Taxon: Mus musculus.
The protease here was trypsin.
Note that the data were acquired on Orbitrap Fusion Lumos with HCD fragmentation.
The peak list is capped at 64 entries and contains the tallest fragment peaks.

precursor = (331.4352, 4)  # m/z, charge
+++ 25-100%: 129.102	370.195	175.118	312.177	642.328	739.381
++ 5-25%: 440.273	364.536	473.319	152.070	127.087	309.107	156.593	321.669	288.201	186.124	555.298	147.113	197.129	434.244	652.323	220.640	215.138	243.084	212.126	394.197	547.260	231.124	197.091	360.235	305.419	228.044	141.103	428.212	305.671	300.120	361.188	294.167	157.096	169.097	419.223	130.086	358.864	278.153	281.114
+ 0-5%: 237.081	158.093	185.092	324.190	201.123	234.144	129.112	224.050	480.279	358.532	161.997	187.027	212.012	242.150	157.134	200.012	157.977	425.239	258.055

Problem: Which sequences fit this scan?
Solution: NVEIKPSDKHR
Match probability: 99%
Next best: -

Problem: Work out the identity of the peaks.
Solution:
370.20: y6 2+
175.12: y1
312.18: y2
642.33: y5
739.38: y6
440.27: y3
156.59: y2 2+
321.67: y5 2+
186.12: a2
555.30: y4
434.24: y7 2+
220.64: y3 2+
212.13: y3-NH3 2+
197.09: b2-NH3
428.21: int(KPSD)
300.12: int(PSD)
361.19: y6-H2O 2+
294.17: y2-H2O
157.10: int(PS-CO)
278.15: y4 2+
158.09: y1-NH3
185.09: int(PS)
129.11: immonium R
425.24: y7-H2O 2+